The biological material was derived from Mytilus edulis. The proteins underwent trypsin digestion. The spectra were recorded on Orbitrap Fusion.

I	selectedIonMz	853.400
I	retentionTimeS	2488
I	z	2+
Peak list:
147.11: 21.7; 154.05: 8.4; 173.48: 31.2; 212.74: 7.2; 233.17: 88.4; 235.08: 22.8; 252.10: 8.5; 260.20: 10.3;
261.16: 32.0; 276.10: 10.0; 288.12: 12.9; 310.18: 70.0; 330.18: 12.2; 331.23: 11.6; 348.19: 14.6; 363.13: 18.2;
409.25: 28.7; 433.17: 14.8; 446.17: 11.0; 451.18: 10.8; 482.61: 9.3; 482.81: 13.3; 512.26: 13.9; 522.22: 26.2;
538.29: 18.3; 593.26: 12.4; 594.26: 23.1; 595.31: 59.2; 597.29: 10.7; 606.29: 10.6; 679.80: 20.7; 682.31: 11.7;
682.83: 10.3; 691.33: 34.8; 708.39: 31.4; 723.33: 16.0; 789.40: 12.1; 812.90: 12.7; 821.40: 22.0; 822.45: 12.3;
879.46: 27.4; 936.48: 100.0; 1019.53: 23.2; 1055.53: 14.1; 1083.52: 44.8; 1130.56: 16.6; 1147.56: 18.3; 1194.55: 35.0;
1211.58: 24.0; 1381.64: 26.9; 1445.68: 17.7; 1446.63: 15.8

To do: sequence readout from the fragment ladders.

Since the precursor at m/z 853.400 has charge 2+, its neutral mass is 1704.785 Da.

The y-ion series, read from the C-terminus, with a start of 19.018 (water plus a proton):
y1 147.11: +128.09 = K
y2 310.18: +163.07 = Y
y3 409.25: +99.07 = V
y4 538.29: +129.04 = E
y5 595.31: +57.02 = G
y6 708.39: +113.08 = L/I
y8 879.46: +171.07 = tentatively G + N, order unknown
y9 936.48: +57.02 = G
y10 1083.52: +147.04 = M(+15.99)
y11 1211.58: +128.06 = Q
Remaining mass between the last y ion and MH+: 494.21 = a gap, not read here

b-ion ladder, read starting at the N-terminus, from a single proton (1.007):
b2 261.16: +260.15 = tentatively F + L/I, order unknown
b3 348.19: +87.03 = S

b 348.19 plus y 1211.58 differs from the neutral mass plus two protons by 147.03 = M(+15.99)

These singly charged ions give only part of the sequence: <260.15>SM[Oxidation]QM[Oxidation]G<171.07>LGEVYK. I and L are not distinguished.

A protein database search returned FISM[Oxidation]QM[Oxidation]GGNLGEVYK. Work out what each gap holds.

260.15 Da is FI, whose residues add up to 260.152.
171.07 Da is GN, whose residues add up to 171.064.
The peptide's calculated mass is 1704.785 Da.

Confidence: firm
Labelled peaks:
ion	m/z
y1	147.11
a2	233.17
SM[Oxidation] internal	235.08
b2	261.16
M[Oxidation]Q internal	276.10
y2	310.18
b3-H2O	330.18
b3	348.19
SM[Oxidation]Q internal	363.13
y3	409.25
y4	538.29
y5	595.31
y11-H2O++	597.29
y11++	606.29
y13-CH4SO++	691.33
y6	708.39
y13++	723.33
precursor-CH4SO++	821.40
y8	879.46
y9	936.48
y10	1083.52
y11-NH3	1194.55
y11	1211.58
y13-CH4SO	1381.64